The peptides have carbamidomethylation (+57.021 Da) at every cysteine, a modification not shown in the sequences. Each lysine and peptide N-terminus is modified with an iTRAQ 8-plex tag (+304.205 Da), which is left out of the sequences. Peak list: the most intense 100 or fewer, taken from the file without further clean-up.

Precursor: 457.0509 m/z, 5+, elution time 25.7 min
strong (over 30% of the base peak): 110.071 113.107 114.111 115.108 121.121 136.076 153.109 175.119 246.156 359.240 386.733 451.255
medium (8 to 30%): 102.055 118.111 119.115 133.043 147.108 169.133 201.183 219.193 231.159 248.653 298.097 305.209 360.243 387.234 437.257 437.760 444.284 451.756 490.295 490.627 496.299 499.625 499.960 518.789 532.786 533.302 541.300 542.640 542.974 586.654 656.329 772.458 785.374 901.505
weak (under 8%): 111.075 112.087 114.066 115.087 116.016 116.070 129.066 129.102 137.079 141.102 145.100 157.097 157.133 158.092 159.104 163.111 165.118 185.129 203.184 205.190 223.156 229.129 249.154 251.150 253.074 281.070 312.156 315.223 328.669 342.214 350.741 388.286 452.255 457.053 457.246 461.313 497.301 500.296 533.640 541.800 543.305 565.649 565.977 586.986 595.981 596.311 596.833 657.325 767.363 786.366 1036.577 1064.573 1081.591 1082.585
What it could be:
1) RPVDEYKECHLAR [firm]
Modified residues: only the fixed ones
Chemical formula: C85[13C]14H161N29[15N]2O28S
Monoisotopic mass: 2280.2258 Da
Share of listed intensity explained: 73%
Observed mass: 2280.218 Da
Order not shown by the fragments: P2-D4
Marked peaks: Imm-E (102.055) | Imm-H (110.071) | Imm-H 13C (111.075) | Imm-R-NH3 (112.087) | tag reporter (113.107) | tag reporter (114.111) | tag reporter (115.108) | tag reporter (118.111) | tag reporter (119.115) | tag reporter (121.121) | Imm-C(cam) (133.043) | Imm-Y (136.076) | Imm-Y 13C (137.079) | internal LA-CO (157.133) | y1-NH3 (158.092) | y1 (175.119) | internal LA (185.129) | internal HL-CO (223.156) | y2-NH3 (229.129) | b1^2 (231.159) | y2 (246.156) | y4^2 (248.653) | y4^2 13C (249.154) | internal HL (251.150) | internal CH (298.097) | internal PVD (312.156) | y5^2 (328.669) | y3-NH3 (342.214) | y3 (359.240) | y3 13C (360.243) | b4^2 (386.733) | b4^2 13C (387.234) | b5^2 (451.255) | b5^2 13C (451.756) | b5^2 13C2 (452.255) | precursor^5 (457.053) | b1 (461.313) | y4 (496.299) | y4 13C (497.301) | b7^3 (499.625) | b7^3 13C (499.960) | b7^3 13C2 (500.296) | b6^2 (532.786) | b8^3 (542.640) | b8^3 13C (542.974) | b8^3 13C2 (543.305) | b9^3 (595.981) | b9^3 13C (596.311) | y5 (656.329) | y6-H2O (767.363) | b4 (772.458) | y6 (785.374) | b5 (901.505) | a6 (1036.577) | b6 (1064.573)

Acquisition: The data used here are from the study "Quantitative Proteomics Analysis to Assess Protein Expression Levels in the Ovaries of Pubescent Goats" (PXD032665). The sample material stems from Capra hircus. Peptides were generated by digestion with trypsin. Analysis was carried out on Q Exactive HF.